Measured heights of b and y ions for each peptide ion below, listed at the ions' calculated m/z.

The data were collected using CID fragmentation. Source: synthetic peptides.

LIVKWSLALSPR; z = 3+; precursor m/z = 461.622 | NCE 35
175.119|3.09 [y(1)]
180.106|0.50 [y(3)++]
227.175|28.49 [b(2)]
236.648|11.47 [y(4)++]
272.166|24.08 [y(5)++]
272.172|24.08 [y(2)]
320.713|0.54 [b(5)++]
326.244|5.50 [b(3)]
359.204|50.93 [y(3)]
364.229|2.51 [b(6)++]
372.224|1.32 [y(7)++]
420.771|24.39 [b(7)++]
454.339|7.29 [b(4)]
456.289|5.29 [b(8)++]
472.288|45.56 [y(4)]
512.831|23.06 [b(9)++]
529.311|5.27 [y(9)++]
543.325|31.32 [y(5)]
556.347|8.31 [b(10)++]
578.846|100.00 [y(10)++]
635.388|6.02 [y(11)++]
640.418|5.94 [b(5)]
656.409|1.81 [y(6)]
727.450|4.38 [b(6)]
743.441|1.04 [y(7)]
840.534|16.02 [b(7)]
911.571|14.39 [b(8)]
929.520|0.50 [y(8)]
1024.655|0.21 [b(9)]
1057.615|0.08 [y(9)]

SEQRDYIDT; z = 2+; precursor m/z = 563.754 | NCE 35
217.082|36.43 [b(2)]
235.092|24.12 [y(2)]
251.124|0.30 [b(4)++]
345.140|0.69 [b(3)]
348.177|3.41 [y(3)]
390.170|1.90 [b(6)++]
446.712|9.96 [b(7)++]
455.717|17.50 [y(7)++]
501.242|2.98 [b(4)]
504.225|100.00 [b(8)++]
511.240|1.77 [y(4)]
520.238|0.59 [y(8)++]
616.269|3.78 [b(5)]
626.267|1.53 [y(5)]
779.332|18.23 [b(6)]
782.368|1.61 [y(6)]
892.416|75.73 [b(7)]
910.427|17.46 [y(7)]
1007.443|11.94 [b(8)]

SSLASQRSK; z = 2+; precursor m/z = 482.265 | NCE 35
147.113|16.25 [y(1)]
175.071|21.00 [b(2)]
234.145|46.56 [y(2)]
288.155|46.44 [b(3)]
303.172|17.30 [y(5)++]
338.690|10.48 [y(6)++]
365.696|16.81 [b(7)++]
390.246|77.64 [y(3)]
395.233|81.79 [y(7)++]
409.212|26.88 [b(8)++]
438.749|47.90 [y(8)++]
446.225|97.66 [b(5)]
518.305|56.15 [y(4)]
605.337|100.00 [y(5)]
676.374|83.64 [y(6)]
789.458|13.65 [y(7)]
817.416|12.52 [b(8)]

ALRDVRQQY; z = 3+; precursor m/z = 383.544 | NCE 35
171.118|0.17 [b(3)++]
182.081|13.40 [y(1)]
185.128|2.06 [b(2)]
228.632|1.41 [b(4)++]
278.166|2.97 [b(5)++]
297.653|0.03 [y(4)++]
310.140|0.54 [y(2)]
341.230|0.42 [b(3)]
347.188|8.76 [y(5)++]
356.217|10.19 [b(6)++]
420.246|9.14 [b(7)++]
438.198|1.14 [y(3)]
456.257|9.41 [b(4)]
482.752|4.09 [y(7)++]
484.275|100.00 [b(8)++]
539.294|0.68 [y(8)++]
555.325|0.43 [b(5)]
594.299|0.54 [y(4)]
693.368|0.07 [y(5)]

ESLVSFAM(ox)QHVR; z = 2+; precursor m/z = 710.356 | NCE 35
217.082|0.65 [b(2)]
274.187|7.18 [y(2)]
330.166|9.10 [b(3)]
379.192|1.48 [y(6)++]
411.246|20.73 [y(3)]
429.234|6.01 [b(4)]
496.243|21.77 [y(8)++]
516.266|4.63 [b(5)]
539.305|13.77 [y(4)]
545.777|26.29 [y(9)++]
573.766|0.67 [b(10)++]
602.319|23.68 [y(10)++]
623.300|3.76 [b(11)++]
645.835|12.99 [y(11)++]
663.335|6.00 [b(6)]
686.340|26.22 [y(5)]
734.372|3.74 [b(7)]
757.377|35.06 [y(6)]
881.407|3.35 [b(8)]
904.446|30.93 [y(7)]
991.478|100.00 [y(8)]
1009.466|4.62 [b(9)]
1090.546|11.75 [y(9)]
1146.525|8.09 [b(10)]
1203.630|2.56 [y(10)]
1245.593|13.51 [b(11)]
1290.662|0.17 [y(11)]

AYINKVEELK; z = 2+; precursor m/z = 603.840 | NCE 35
235.108|27.86 [b(2)]
260.197|48.66 [y(2)]
309.179|0.44 [y(5)++]
345.203|1.04 [b(6)++]
348.192|9.34 [b(3)]
373.226|2.24 [y(6)++]
389.239|12.63 [y(3)]
409.724|0.82 [b(7)++]
430.248|14.89 [y(7)++]
462.235|6.59 [b(4)]
474.245|1.93 [b(8)++]
486.790|100.00 [y(8)++]
518.282|24.26 [y(4)]
568.322|45.61 [y(9)++]
590.330|8.00 [b(5)]
617.350|45.56 [y(5)]
689.398|20.41 [b(6)]
745.445|34.89 [y(6)]
818.441|22.66 [b(7)]
859.488|90.82 [y(7)]
947.483|79.69 [b(8)]
972.572|50.98 [y(8)]
1060.567|29.25 [b(9)]
1135.636|0.10 [y(9)]